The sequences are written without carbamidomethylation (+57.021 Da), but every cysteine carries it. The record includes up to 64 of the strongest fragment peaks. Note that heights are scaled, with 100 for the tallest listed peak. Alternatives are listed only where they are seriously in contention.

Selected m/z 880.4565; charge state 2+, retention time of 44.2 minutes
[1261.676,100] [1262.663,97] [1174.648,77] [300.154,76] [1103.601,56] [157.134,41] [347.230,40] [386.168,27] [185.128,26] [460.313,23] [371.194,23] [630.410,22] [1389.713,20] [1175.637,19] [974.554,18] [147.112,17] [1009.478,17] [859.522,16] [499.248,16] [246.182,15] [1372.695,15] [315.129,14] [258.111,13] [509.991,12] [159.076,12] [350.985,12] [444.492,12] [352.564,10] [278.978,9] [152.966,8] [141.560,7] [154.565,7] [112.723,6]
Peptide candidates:
1. ALDAQSAEDQTGLLTVK	99%
Modified residues: none
Precursor error: -0.9 ppm
Matched intensity: 71%
Protein: Zinc finger protein with KRAB and SCAN domains 4 (ZKSCAN4, Q969J2)
Residues: 10-26
Protein's organism: Homo sapiens
Stretches of unproven order: A1-L2, Q10-T11, G12-L13
Labelled peaks:
147.11 y1
157.13 a2
159.08 internal SA
185.13 b2
246.18 y2
300.15 b3
315.13 internal DAQ
347.23 y3
371.19 b4
460.31 y4
499.25 b5
630.41 y6
859.52 y8
974.55 y9
1103.60 y10
1174.65 y11
1261.68 y12
1372.70 y13-NH3
1389.71 y13

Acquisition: Organism of origin: Homo sapiens. Fragmentation was done with HCD.